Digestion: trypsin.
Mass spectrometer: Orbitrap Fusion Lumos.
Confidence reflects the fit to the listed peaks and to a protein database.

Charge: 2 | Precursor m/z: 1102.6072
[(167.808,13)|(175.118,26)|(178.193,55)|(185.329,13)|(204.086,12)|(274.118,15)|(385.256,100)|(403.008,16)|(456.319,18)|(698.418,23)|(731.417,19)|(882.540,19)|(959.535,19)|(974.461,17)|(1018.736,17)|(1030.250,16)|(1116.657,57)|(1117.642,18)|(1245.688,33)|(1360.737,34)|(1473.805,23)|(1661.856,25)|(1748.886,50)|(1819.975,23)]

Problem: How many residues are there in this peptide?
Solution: Its length is 20 residues.

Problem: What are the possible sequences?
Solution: KTLISGMIDEPHAIVVDPLR
Match confidence: confident

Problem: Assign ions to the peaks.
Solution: 385.256 -> y3+; 1116.657 -> y10+; 1748.886 -> y16+; 1360.737 -> y12+; 1245.688 -> y11+; 175.118 -> y1+; 1661.856 -> y15+; 1819.975 -> b17+; 698.418 -> y6+; 1473.805 -> y13+; 959.535 -> b9+; 882.540 -> y8+; 731.417 -> b7+; 456.319 -> b4+

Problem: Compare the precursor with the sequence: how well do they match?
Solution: The calculated m/z comes out at 1102.6090, for an error of -1.6 ppm.

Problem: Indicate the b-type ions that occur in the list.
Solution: b4, b7, b9 and b17.

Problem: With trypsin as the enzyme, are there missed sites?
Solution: 1 in total, after K1.